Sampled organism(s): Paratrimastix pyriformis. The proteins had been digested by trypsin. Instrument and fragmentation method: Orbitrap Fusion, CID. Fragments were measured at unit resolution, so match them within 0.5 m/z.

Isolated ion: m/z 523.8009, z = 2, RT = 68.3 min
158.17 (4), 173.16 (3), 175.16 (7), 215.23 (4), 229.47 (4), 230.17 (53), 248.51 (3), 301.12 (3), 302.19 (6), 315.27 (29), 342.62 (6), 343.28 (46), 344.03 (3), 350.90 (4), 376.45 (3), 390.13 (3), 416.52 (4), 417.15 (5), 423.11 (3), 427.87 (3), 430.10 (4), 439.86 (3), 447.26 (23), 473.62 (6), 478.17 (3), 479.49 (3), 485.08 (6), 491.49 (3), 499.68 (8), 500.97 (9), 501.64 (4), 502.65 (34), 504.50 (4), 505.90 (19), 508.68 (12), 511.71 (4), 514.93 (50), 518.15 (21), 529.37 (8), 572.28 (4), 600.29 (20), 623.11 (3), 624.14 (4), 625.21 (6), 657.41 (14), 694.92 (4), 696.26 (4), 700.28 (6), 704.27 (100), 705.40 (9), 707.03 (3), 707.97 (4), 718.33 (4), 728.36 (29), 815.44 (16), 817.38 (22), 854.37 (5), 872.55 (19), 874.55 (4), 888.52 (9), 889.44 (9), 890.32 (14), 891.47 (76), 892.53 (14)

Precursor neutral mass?
Computed: 1045.587 Da. Method: (m/z − 1.00728) × 2.

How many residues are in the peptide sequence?
The peptide has 8 residues.

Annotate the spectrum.
ion	m/z
y1	175.16
y4	390.13
y5	447.26
y6	518.15
y7	704.27
b1	343.28
b2	529.37
b3	600.29
b4	657.41
b5	728.36
b6	815.44
b7	872.55
y1-17	158.17
y3-18	301.12
y3-17	302.19
y5-17	430.10
a1	315.27
a3	572.28
precursor-18^2	514.93
y7 M+1	705.40

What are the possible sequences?
(+229.16)-IWAGASGR, 99%

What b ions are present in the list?
b1, b2, b3, b4, b5, b6 and b7.